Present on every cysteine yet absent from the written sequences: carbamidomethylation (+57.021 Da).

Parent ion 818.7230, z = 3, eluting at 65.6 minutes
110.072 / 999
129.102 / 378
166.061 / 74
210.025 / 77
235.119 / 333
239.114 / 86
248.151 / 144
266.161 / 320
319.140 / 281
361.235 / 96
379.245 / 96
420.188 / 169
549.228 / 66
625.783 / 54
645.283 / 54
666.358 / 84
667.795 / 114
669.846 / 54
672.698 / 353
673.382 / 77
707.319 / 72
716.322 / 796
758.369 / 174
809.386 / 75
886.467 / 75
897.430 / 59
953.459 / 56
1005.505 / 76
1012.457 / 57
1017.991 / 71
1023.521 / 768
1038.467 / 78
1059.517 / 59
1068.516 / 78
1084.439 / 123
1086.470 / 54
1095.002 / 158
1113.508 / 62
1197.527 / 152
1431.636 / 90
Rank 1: HKLATDKNDPHLCDFIETHY (confidence 0.99)
Precursor mass error: +1.5 ppm | Source protein: Ferritin heavy chain (FTH1, P02794) | Residues: 119-138 | Measured neutral mass: 2453.147 Da | Order taken from the database: H1-K2, A4-D6, K7-D9, C13-D14, F15-I16, H19-Y20
Assigned peaks:
Imm-H: 110.072
internal PH: 235.119
internal TH: 239.114
b2-18: 248.151
b2: 266.161
y2: 319.140
b3-18: 361.235
b3: 379.245
y3: 420.188
y4: 549.228
b6: 666.358
y10^2: 667.795
y11-18^2: 707.319
y11^2: 716.322
y6: 809.386
b16^2: 953.459
b9-18: 1005.505
b17^2: 1017.991
b9: 1023.521
y17^2: 1038.467
b18-18^2: 1059.517
b18^2: 1068.516
y8: 1084.439
y18^2: 1095.002
y9: 1197.527
y11: 1431.636

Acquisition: The sample under study is from Homo sapiens. Protein cleavage by chymotrypsin. MS instrument: Q Exactive Plus | fragmentation: HCD.